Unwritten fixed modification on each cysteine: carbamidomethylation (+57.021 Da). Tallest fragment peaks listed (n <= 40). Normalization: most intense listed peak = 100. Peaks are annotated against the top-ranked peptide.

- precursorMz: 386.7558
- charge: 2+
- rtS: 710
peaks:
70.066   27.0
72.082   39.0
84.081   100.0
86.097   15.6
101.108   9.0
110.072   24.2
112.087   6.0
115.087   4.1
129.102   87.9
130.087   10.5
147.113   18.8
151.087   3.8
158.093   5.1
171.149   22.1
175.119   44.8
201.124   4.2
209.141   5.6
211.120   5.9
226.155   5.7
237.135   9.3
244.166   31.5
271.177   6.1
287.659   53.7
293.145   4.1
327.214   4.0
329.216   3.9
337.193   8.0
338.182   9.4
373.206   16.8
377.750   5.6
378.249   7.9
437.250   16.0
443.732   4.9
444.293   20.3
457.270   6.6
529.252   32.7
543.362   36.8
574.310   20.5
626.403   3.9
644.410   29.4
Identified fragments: 84.081 -> imm(K-NH3), 175.119 -> y1, 72.082 -> imm(V), 543.362 -> y5, 644.410 -> y6, 444.293 -> y4, 86.097 -> imm(L/I), 101.108 -> a1, 271.177 -> y2-NH3, 112.087 -> imm(R-NH3), 377.750 -> prec-H2O²⁺, 158.093 -> y1-NH3, 329.216 -> b3, 626.403 -> y6-H2O
Assignment: KTVGVIR
Reliability: 0.99
Next best: none in contention
Chemical formula: C34H65N11O9; Theoretical neutral mass: 771.4967 Da; Precursor neutral mass: 771.497 Da; Order taken from the database: G4-I6

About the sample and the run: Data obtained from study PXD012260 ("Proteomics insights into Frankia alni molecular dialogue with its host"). The material is from Frankia alni ACN14a. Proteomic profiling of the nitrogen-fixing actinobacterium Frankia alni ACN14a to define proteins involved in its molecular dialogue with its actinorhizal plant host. Sample details: strain: ACN14a. Enzymatic digestion was performed using trypsin. Which instrument? Q Exactive.